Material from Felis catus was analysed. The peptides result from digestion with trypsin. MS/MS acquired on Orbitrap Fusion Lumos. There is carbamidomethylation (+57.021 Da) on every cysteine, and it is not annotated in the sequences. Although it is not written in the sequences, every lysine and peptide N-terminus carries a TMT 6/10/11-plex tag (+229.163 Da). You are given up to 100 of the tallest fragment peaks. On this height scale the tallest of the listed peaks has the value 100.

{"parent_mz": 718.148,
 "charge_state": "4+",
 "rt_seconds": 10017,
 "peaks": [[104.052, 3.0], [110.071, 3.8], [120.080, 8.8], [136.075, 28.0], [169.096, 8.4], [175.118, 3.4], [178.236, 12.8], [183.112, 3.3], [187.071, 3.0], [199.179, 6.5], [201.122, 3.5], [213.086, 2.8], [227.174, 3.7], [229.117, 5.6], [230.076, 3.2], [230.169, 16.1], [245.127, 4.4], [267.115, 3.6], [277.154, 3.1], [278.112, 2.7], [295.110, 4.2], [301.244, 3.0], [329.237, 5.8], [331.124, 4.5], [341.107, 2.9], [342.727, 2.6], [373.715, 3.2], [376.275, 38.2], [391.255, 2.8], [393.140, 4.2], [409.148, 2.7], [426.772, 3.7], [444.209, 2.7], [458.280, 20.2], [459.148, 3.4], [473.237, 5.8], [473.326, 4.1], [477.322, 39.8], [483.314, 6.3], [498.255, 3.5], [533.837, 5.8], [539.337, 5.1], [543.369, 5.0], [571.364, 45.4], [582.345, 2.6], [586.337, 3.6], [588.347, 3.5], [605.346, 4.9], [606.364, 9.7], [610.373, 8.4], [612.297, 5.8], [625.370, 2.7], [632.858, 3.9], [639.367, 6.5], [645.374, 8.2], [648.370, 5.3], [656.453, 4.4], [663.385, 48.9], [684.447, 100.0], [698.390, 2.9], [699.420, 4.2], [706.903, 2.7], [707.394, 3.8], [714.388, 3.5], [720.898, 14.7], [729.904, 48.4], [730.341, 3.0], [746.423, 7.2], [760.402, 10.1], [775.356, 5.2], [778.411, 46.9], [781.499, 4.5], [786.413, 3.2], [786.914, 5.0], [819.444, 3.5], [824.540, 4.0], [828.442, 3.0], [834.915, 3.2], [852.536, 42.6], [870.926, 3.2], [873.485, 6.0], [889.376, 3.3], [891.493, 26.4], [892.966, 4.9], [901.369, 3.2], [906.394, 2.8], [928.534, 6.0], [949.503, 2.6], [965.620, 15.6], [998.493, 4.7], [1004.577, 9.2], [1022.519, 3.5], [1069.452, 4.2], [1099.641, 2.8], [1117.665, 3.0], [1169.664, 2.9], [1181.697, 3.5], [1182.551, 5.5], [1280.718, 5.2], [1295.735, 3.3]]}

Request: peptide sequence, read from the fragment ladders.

The precursor at m/z 718.148, charge 4+, has a neutral mass of 2868.563 Da.

The y ladder begins at 19.018 (water plus a proton) and is read from the C-terminus:
y1 376.275: +357.257 = K(+229.16)
y2 477.322: +101.047 = T
y3 606.364: +129.042 = E
y4 663.385: +57.021 = G
y5 778.411: +115.026 = D
y6 891.493: +113.082 = L/I
y7 1004.577: +113.084 = L/I
y8 1117.665: +113.088 = L/I
y9 1280.718: +163.053 = Y
Gap from the last y ion to MH+: 1588.85 = residues not identified by this step

b series, N-terminal residue first, counted from a proton (1.007):
b1 329.237: +328.230 = V with the terminal +229.16
b2 458.280: +129.043 = E
b3 571.364: +113.084 = L/I
b4 684.447: +113.083 = L/I
b5 781.499: +97.052 = P
b6 852.536: +71.037 = A
b7 965.620: +113.084 = L/I
b9 1181.697: +216.077 = tentatively D + T, or E + S, order unknown
b10 1295.735: +114.038 = N

Across the two ladders, b 1295.735 to the complement of y 1280.718: 294.12 = possibly F + F

That gives VELLPAL<216.077>N<294.12>YLLLDGETK; these steps do not settle the rest. Mass does not tell L from I, so L stands for either.

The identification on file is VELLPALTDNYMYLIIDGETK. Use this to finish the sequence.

216.077 Da is TD, whose residues add up to 216.075.
294.12 Da is YM, whose residues add up to 294.104.
The whole peptide comes to 2868.560 Da, against 2868.563 measured.

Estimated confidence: near certain, 99%
Peak assignments:
- immonium M, 104.052
- immonium Y, 136.075
- int(PA), 169.096
- int(GE), 187.071
- int(LL-CO), 199.179
- int(ID-CO), 201.122
- int(LL), 227.174
- int(ID), 229.117
- int(DN), 230.076
- tag ion, 230.169
- int(YM-CO), 267.115
- int(YL), 277.154
- int(NY), 278.112
- int(YM), 295.110
- a1, 301.244
- b1, 329.237
- int(TDN), 331.124
- y1, 376.275
- int(DNY), 393.140
- int(LTDN), 444.209
- b2, 458.280
- y2, 477.322
- int(PALTD), 498.255
- a3, 543.369
- b3, 571.364
- y3, 606.364
- int(PALTDN), 612.297
- y4-H2O, 645.374
- a4, 656.453
- y4, 663.385
- b4, 684.447
- y5-H2O, 760.402
- y5, 778.411
- b5, 781.499
- a6, 824.540
- b6, 852.536
- y6-H2O, 873.485
- y6, 891.493
- b7, 965.620
- y7, 1004.577
- y8, 1117.665
- b9, 1181.697
- y9, 1280.718
- b10, 1295.735